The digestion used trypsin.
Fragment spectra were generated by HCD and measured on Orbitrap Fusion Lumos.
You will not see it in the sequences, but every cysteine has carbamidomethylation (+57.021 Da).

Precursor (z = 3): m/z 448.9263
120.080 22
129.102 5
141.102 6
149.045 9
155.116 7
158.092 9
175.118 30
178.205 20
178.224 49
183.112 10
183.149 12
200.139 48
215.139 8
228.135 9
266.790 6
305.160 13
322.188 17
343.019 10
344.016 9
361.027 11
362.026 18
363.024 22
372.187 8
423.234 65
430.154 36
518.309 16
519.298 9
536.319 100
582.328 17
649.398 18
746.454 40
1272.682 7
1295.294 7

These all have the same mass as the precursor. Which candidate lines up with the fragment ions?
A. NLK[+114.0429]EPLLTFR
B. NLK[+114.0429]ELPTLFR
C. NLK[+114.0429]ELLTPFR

Best fit: A

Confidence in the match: 99%
Fragment ions:
ion	m/z
Imm-F	120.080
y1-NH3	158.092
y1	175.118
a2	200.139
int. LT	215.139
b2	228.135
y2-NH3	305.160
y2	322.188
int. K[+114.0429]E	372.187
y3	423.234
y4-H2O	518.309
y4-NH3	519.298
y4	536.319
y5	649.398
y6	746.454